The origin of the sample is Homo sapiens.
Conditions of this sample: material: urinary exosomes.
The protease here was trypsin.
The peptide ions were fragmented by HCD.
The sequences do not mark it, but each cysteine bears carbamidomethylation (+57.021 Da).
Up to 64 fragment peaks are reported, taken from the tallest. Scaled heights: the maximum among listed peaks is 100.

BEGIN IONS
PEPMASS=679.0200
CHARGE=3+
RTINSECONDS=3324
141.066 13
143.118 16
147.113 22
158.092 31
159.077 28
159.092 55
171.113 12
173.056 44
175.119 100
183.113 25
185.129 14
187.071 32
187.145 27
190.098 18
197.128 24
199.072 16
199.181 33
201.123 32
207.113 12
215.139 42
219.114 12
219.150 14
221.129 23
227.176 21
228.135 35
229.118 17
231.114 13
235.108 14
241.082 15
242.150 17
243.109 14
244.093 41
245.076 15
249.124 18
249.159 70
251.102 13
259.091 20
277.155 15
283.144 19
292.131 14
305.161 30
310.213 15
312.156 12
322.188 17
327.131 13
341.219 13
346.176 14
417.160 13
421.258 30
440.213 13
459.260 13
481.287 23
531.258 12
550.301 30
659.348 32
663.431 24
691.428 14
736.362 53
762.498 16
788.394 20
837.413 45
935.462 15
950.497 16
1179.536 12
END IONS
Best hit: YIGGLLSAFYLTGEEVFR
Match probability: 90%
Modifications: none; Calculated mass: 2034.0462 Da; Precursor error: -4.0 ppm; Share of listed intensity explained: 33%; Bonds covered: 8 of 17; Taxon: Homo sapiens; Order not fixed by the main ion series: Y1-I2, G3-Y10, G13-E14
Fragment ions: 158.09 y1-NH3; 175.12 y1; 228.14 internal IGG; 249.16 a2; 277.16 b2; 305.16 y2-NH3; 322.19 y2; 341.22 internal IGGL; 417.16 internal TGEE; 421.26 y3; 550.30 y4; 736.36 y6; 837.41 y7; 950.50 y8